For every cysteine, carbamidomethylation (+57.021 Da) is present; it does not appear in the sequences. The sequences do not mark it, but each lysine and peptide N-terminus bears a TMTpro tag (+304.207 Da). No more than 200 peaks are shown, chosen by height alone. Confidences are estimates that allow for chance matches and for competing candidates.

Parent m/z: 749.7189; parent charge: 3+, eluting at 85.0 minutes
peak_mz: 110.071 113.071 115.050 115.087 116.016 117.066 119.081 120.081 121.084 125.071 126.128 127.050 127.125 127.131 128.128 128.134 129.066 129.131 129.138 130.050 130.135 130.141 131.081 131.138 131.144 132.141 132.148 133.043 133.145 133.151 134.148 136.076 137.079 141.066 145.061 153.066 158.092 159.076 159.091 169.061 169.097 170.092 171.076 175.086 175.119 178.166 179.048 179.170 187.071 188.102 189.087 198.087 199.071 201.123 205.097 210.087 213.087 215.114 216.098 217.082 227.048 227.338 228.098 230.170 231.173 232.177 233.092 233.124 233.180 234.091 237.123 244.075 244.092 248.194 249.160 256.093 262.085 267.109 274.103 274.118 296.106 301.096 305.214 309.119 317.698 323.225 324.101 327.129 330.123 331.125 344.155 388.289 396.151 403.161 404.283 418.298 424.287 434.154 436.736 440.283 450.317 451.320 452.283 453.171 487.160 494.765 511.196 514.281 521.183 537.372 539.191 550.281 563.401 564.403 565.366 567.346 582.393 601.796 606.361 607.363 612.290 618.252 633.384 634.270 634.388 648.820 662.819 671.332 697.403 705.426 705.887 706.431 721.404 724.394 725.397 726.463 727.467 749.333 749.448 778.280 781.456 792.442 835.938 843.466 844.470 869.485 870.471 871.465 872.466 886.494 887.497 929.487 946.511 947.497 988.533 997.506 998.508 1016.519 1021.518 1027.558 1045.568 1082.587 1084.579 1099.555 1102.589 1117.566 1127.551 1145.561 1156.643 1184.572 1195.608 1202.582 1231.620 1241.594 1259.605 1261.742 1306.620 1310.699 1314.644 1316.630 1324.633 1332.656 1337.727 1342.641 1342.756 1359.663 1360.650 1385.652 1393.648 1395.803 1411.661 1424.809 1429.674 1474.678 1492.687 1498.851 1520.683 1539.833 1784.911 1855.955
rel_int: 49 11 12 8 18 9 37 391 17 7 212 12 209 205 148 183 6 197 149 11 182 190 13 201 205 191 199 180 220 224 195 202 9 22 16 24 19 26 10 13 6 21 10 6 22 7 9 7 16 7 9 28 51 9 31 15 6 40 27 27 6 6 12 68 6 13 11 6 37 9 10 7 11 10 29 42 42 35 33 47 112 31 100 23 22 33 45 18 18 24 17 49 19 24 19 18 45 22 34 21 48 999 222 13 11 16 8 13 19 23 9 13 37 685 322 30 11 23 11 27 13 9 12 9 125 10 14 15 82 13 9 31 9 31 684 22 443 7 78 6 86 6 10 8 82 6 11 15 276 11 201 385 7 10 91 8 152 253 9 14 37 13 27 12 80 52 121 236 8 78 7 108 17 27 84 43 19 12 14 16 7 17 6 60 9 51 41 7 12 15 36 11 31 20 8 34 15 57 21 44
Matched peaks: y1 451.320; y2 564.403; y3 727.467; y4 887.497; y6 1045.568; y7 1102.589; y8 1231.620; b1 452.283; b2 565.366; b3 725.397; b4 872.466; b5 929.487; b6 1016.519; b7 1145.561; b8 1202.582; b9 1259.605; b11 1520.683; y4-H2O 869.485; y4-NH3 870.471; y6-H2O 1027.558; y6-H2O++ 514.281; y7-H2O 1084.579; b6-H2O 998.508; b7-H2O 1127.551; b8-H2O 1184.572; b9-H2O 1241.594; b10-H2O 1342.641; a1 424.287; a2 537.372; a3 697.403; a4 844.470; a7 1117.566; a11 1492.687; int GG 115.050; int GS-CO 117.066; int GS-H2O 127.050; int GT-CO 131.081; int GT-H2O 141.066; int GS 145.061; int GT 159.076; int EG-H2O 169.061; int EG 187.071; int SE-CO 189.087; int GGT-H2O 198.087; int SE-H2O 199.071; int FG 205.097; int GGT 216.098; int SE 217.082; int TC-CO 234.091; int TC-H2O 244.075; int EGG 244.092; int GSE-H2O 256.093; int TC 262.085; int GSE 274.103; int CY-CO 296.106; int CY 324.101; int GSEG 331.125; imm(F) 120.081; imm(C(cam)) 133.043; imm(Y) 136.076; cleaved tag 305.214; tag reporter 126.128; tag reporter 127.125; tag reporter 127.131; tag reporter 128.128; tag reporter 128.134; tag reporter 129.131; tag reporter 129.138; tag reporter 130.135; tag reporter 130.141; tag reporter 131.138; tag reporter 131.144; tag reporter 132.141; tag reporter 132.148; tag reporter 133.145; tag reporter 133.151; tag reporter 134.148; imm(F) M+1 121.084; imm(Y) M+1 137.079
Suggested sequence: FLCFGSEGGTCYIK
Chance of being right: 0.99
Not ruled out: none
PTMs: only the fixed ones; Formula: C89[13C]14H157N19[15N]4O28S2; Monoisotopic mass: 2246.1361 Da; Matched intensity: 81%; Bonds covered: 13 of 13; Order not shown by the fragments: none

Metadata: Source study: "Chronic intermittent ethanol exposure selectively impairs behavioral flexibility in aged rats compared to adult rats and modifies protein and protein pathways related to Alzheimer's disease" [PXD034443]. The sample analysed here came from Rattus norvegicus. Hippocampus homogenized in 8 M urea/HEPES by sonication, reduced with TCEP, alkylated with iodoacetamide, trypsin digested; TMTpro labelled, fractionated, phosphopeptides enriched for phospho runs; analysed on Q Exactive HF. Experimental condition: material: hippocampus; time: young adult (8 weeks old at start); tmt mix: ethanol gavage and water gavage rats; fraction: 17. Peptides were produced with trypsin as the protease. Spectra from Q Exactive HF.